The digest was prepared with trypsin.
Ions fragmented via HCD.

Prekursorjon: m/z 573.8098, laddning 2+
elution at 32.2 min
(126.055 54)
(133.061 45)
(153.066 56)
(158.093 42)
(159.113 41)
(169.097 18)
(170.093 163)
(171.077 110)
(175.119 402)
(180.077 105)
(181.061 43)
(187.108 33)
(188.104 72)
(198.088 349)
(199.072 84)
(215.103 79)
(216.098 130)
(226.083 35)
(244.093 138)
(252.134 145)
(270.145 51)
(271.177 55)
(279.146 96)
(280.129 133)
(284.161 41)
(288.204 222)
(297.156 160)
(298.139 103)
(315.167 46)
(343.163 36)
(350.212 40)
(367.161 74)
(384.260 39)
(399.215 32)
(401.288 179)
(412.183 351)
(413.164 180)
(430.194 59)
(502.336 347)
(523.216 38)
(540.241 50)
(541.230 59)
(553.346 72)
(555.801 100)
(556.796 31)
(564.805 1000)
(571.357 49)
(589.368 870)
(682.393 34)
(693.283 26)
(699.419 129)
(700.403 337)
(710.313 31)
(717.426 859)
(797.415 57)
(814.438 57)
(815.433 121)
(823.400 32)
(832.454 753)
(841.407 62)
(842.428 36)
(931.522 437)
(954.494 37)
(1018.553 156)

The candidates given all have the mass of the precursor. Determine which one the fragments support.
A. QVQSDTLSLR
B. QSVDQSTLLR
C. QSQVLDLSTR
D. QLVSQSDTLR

The answer is B.

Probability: 99%
Interpreted peaks:
175.119 y1
288.204 y2
401.288 y3
502.336 y4
589.368 y5
717.426 y6
832.454 y7
931.522 y8
1018.553 y9
216.098 b2
315.167 b3
430.194 b4
158.093 y1-17
271.177 y2-17
384.260 y3-17
571.357 y5-18
699.419 y6-18
700.403 y6-17
350.212 y6-18^2
814.438 y7-18
815.433 y7-17
198.088 b2-18
199.072 b2-17
297.156 b3-18
298.139 b3-17
412.183 b4-18
413.164 b4-17
540.241 b5-18
541.230 b5-17
841.407 b8-18
954.494 b9-18
188.104 a2
564.805 parent-18^2
159.113 SV-28 internal
169.097 SV-18 internal
187.108 SV internal
215.103 VD internal
244.093 DQ internal
343.163 VDQ internal